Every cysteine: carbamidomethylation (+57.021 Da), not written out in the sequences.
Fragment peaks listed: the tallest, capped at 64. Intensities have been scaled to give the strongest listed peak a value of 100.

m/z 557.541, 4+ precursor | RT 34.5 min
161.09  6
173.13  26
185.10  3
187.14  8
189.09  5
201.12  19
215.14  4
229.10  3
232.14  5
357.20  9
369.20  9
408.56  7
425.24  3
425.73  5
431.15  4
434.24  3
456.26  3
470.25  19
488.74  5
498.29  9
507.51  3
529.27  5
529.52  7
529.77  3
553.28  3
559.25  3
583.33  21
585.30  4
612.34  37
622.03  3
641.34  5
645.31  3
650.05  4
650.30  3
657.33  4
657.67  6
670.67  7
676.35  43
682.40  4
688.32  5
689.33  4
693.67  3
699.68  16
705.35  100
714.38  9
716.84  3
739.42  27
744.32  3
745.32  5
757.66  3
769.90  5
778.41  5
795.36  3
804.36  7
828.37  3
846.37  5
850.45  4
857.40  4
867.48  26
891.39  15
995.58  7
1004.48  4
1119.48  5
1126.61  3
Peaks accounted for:
y20+++ 705.35
y19+++ 676.35
y11++ 612.34
y7 739.42
y8 867.48
a2 173.13
y5 583.33
y4 470.25
b2 201.12
y13++ 714.38
y9++ 498.29
internal PMK 357.20
y3 369.20
internal LT-CO 187.14
y9 995.58
y11+++ 408.56
y20++++ iso1 529.52
y14-NH3++ 769.90
internal PMKQGV 641.34
y14++ 778.41
y2 232.14
y20++++ 529.27
y8-NH3++ 425.73
b10 1004.48
y6 682.40
y8-NH3 850.45
internal LT 215.14
y10 1126.61
y19++++ 507.51
y8-H2O++ 425.24
prec-NH3++++ 553.28
internal PM 229.10
y3++ 185.10
y8++ 434.24
Top candidate: ISGGNDKQGFPMKQGVLTHGR, probability 0.99
Calculated monoisotopic mass: 2226.1328 Da | Cleavages seen: 14 of 20 | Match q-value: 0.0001

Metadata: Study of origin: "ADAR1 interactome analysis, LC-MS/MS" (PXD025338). Sample origin: Homo sapiens. The study examines how the E3 ubiquitin ligase SMURF2 regulates the RNA editing enzyme ADAR1p110 and its protein-protein interactions. Tagged ADAR1p110 or MYC-tagged proteins were immunoprecipitated from transduced HEK-293T cells and the co-purified proteins were identified by LC-MS/MS. The protease here was trypsin. Instrument and fragmentation method: Q Exactive, HCD.